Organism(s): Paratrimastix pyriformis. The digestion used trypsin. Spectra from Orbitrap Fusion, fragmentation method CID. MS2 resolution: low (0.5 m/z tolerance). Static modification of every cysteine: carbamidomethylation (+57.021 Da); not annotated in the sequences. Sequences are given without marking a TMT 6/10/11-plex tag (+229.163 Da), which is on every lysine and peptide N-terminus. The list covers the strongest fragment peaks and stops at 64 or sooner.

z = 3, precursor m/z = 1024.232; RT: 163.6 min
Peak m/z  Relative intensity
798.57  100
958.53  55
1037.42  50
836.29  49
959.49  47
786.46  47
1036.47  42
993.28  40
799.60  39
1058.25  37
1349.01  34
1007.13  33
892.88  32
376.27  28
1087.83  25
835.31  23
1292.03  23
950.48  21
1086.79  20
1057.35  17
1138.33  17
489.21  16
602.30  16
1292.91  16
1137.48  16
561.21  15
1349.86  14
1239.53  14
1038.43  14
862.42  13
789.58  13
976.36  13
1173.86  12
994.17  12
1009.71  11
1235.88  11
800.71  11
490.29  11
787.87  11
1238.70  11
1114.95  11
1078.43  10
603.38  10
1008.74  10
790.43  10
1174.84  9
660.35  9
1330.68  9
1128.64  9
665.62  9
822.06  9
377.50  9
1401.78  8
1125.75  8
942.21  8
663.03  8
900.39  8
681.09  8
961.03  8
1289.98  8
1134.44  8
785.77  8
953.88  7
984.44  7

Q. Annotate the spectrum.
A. 376.27 (y1) | 489.21 (y2) | 602.30 (y3) | 798.57 (y5) | 958.53 (y6) | 1401.78 (y11) | 561.21 (b3) | 660.35 (b4) | 1036.47 (b7) | 785.77 (b12²⁺) | 835.31 (b13²⁺) | 993.28 (b16²⁺) | 1057.35 (b18²⁺) | 1289.98 (y22-H2O²⁺) | 799.60 (y5 iso1)

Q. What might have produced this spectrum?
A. MLSVESCPPVQLVIDSGACPVLLK
Confidence: high, 99%
Alternatives: -

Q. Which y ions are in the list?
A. y1, y2, y3, y5, y6 and y11.

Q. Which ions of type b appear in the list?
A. b3, b4, b7, b12, b13, b16 and b18.

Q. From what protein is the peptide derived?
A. Importin subunit alpha-1a (PAPYR_4576, A0ABQ8UM33), residues 101 to 124; number of other genes with the same peptide: 1.